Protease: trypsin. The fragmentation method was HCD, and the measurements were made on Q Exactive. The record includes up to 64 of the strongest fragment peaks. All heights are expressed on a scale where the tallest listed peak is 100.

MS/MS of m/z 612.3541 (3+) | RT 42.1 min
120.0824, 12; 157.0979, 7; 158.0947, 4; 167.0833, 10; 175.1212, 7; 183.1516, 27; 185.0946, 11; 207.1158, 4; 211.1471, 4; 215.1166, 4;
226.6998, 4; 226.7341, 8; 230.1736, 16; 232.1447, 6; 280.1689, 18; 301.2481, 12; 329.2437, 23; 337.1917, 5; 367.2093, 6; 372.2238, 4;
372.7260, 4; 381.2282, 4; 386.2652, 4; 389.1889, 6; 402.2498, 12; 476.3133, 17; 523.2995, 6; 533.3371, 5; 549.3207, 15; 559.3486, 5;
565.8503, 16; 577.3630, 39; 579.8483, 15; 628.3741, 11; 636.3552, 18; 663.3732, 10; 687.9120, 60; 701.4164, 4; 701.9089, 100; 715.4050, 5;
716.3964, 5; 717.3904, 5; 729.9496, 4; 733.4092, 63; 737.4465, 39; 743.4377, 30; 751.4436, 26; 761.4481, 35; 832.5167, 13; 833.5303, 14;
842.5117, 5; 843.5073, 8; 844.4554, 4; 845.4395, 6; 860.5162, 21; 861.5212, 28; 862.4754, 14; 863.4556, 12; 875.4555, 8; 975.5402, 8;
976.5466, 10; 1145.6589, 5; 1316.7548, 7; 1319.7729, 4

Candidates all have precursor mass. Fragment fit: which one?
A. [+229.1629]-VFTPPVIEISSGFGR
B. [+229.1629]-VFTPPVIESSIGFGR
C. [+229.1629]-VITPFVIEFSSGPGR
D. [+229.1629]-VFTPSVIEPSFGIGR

Choose D, [+229.1629]-VFTPSVIEPSFGIGR.

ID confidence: confident, 99%
Assigned peaks: y7 at 733.4092, b3 at 577.3630, b5 at 761.4481, b5-H2O at 743.4377, b1 at 329.2437, b6 at 860.5162, y6 at 636.3552, b2 at 476.3133, cleaved tag at 230.1736, y5 at 549.3207, a6 at 832.5167, Imm-F at 120.0824, y4 at 402.2498, a1 at 301.2481, internal PS at 185.0946, internal PS-H2O at 167.0833, y9 iso1 at 976.5466, y9 at 975.5402, y1 at 175.1212, internal PS-CO at 157.0979, y2 at 232.1447, internal PSFG at 389.1889, y7^2 at 367.2093, b6-H2O at 842.5117, b3-H2O at 559.3486, y7-H2O at 715.4050, y1-NH3 at 158.0947, y2-NH3 at 215.1166